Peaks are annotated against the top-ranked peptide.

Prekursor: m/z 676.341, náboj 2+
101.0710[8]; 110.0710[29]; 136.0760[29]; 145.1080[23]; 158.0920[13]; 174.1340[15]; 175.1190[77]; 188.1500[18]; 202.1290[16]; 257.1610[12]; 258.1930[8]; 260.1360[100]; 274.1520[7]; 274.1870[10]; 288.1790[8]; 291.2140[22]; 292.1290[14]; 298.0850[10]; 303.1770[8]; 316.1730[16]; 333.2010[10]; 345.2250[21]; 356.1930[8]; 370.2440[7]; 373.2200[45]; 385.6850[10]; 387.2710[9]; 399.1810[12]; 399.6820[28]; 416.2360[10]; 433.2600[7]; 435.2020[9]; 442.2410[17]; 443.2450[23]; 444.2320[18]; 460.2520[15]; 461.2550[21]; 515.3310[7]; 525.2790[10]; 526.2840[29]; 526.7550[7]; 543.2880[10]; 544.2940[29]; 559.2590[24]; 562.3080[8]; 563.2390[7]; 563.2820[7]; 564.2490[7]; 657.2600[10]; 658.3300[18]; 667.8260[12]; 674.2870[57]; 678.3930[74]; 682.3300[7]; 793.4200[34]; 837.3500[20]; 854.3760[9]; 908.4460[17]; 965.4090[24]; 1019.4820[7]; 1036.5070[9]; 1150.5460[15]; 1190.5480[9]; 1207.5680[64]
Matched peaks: y1 (175.1190), y2 (274.1870), y3 (387.2710), y4 (515.3310), y5 (678.3930), y6 (793.4200), y7 (908.4460), y8 (1036.5070), y9 (1150.5460), b1 (202.1290), b2 (316.1730), b3 (444.2320), b4 (559.2590), b5 (674.2870), b6 (837.3500), b7 (965.4090), y1-17 (158.0920), y2-17 (257.1610), y3-17 (370.2440), y8-17 (1019.4820), b5-17 (657.2600), a1 (174.1340), a2 (288.1790), a3 (416.2360), parent-17^2+ (667.8260), int(YQ) (292.1290), imm Q (101.0710), imm Y (136.0760), tag ion (145.1080)
Proposed sequence: [iTRAQ4plex]-GNQDDYQLVR 0.99
PTMs: an iTRAQ 4-plex tag on the N-terminus | Elemental formula: C54[13C]3H90N17[15N]O20 | Share of listed intensity explained: 48% | Backbone bonds with an ion: 9 of 9 | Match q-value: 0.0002 | Measured neutral mass: 1350.667 Da | Specificity: one end was not made by the enzyme

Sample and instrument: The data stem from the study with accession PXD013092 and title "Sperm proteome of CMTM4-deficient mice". The analysed material came from Mus musculus. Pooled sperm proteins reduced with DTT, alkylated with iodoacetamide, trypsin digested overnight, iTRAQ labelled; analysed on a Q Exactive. The protease used was trypsin. The mass spectrometer was Q Exactive.